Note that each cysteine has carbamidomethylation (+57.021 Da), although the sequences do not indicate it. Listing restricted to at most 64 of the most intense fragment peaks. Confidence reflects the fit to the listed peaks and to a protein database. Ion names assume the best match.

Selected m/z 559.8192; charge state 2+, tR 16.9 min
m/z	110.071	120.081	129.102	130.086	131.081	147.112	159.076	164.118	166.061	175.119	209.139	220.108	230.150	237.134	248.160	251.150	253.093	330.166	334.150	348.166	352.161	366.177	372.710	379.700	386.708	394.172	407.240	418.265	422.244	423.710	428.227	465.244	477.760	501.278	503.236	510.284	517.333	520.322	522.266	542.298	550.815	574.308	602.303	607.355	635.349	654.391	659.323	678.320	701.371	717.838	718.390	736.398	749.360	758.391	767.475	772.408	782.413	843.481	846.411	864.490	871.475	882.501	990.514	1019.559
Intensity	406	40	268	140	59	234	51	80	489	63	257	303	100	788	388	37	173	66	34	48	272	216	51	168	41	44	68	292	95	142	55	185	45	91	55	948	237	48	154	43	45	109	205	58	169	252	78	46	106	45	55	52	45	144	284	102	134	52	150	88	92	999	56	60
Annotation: 147.112 -> y1, 248.160 -> y2, 418.265 -> y4, 517.333 -> y5, 654.391 -> y6, 767.475 -> y7, 882.501 -> y8, 1019.559 -> y9, 510.284 -> y9(2+), 237.134 -> b2, 352.161 -> b3, 465.244 -> b4, 602.303 -> b5, 701.371 -> b6, 758.391 -> b7, 379.700 -> b7(2+), 871.475 -> b8, 129.102 -> y1-18, 130.086 -> y1-17, 230.150 -> y2-18, 864.490 -> y8-18, 501.278 -> y9-18(2+), 334.150 -> b3-18, 477.760 -> b9-18(2+), 209.139 -> a2, 574.308 -> a5, 843.481 -> a8, 550.815 -> prec-18(2+), 251.150 -> LH internal, 253.093 -> HD internal, 366.177 -> HDL internal, 407.240 -> LHVG internal, 503.236 -> HDLH internal, 110.071 -> immonium H
Proposed peptides:
#1 VHDLHVGITK: confident, 99%
Modified residues: none
Formula: C50H83N15O14
Calculated monoisotopic mass: 1117.6244 Da
Precursor error: -0.5 ppm
Share of listed intensity explained: 73%
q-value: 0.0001
Taxon: Homo sapiens
Observed mass: 1117.624 Da
Order taken from the database: none

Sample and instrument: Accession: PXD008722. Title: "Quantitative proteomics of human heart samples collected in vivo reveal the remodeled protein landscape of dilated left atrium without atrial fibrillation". Sample organism: Homo sapiens. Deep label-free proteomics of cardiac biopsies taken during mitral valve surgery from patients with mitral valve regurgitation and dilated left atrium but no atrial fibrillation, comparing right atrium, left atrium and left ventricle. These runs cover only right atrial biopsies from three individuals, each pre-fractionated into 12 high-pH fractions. Conditions of this sample: material: right atrium biopsy; clinical group: mitral valve regurgitation; fraction: 12. The digestion used trypsin. Fragmentation by HCD; spectra measured on Q Exactive.